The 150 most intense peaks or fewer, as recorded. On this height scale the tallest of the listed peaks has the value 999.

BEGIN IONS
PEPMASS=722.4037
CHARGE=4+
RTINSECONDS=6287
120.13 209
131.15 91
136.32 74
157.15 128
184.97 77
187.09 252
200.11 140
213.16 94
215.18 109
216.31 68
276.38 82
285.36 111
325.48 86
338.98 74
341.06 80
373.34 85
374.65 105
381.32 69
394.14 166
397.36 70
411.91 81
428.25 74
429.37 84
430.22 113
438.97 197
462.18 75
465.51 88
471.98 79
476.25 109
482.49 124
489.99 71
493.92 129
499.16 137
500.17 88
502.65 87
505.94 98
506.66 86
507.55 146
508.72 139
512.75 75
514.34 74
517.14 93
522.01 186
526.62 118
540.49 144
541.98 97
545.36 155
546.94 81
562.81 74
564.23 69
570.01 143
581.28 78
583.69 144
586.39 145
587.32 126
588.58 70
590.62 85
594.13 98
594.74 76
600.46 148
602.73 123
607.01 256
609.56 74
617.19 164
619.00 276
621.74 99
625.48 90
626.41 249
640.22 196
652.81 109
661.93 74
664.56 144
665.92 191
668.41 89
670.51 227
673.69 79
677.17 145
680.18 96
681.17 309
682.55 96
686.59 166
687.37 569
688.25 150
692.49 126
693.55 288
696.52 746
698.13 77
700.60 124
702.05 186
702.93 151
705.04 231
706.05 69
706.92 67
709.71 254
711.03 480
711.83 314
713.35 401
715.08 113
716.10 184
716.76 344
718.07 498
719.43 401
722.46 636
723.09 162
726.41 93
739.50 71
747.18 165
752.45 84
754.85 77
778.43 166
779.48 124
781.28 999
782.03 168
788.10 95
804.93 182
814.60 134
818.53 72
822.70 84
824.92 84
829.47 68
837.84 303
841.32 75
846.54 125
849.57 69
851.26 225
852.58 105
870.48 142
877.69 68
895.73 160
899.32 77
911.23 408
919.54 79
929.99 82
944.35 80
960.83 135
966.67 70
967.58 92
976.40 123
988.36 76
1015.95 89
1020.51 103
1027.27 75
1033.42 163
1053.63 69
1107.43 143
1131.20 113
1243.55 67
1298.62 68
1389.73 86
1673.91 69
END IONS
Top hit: WFTFNLADVWISAGVVLLLLEGLPGR [uncertain, 45%] or TLAEVIPGADVFIGLSAGGVLKPEYLEK [outside chance, 15%]
Measured neutral mass: 2885.586 Da
Peak labels, taking the likeliest candidate:
mz,ion
120.13,immonium F
157.15,y1-H2O+
499.16,y5+
564.23,b4-H2O+
590.62,y11++
668.41,y13++ or a5+
696.52,b5+
718.07,prec-H2O++++
804.93,b14++
960.83,b17++
967.58,y9+

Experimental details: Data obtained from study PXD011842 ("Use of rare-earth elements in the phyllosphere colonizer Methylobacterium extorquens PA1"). Species: Methylorubrum extorquens PA1. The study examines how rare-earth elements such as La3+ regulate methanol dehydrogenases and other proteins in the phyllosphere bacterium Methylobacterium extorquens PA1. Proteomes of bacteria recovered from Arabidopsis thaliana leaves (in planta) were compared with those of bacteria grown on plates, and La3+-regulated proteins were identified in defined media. Sample details: strain: PA1; material: bacterial cells; setting: in planta (Arabidopsis thaliana phyllosphere). Digestion of the proteins employed trypsin. These are HCD spectra acquired on Orbitrap Fusion. The fragment scans are low resolution (about ±0.5 m/z).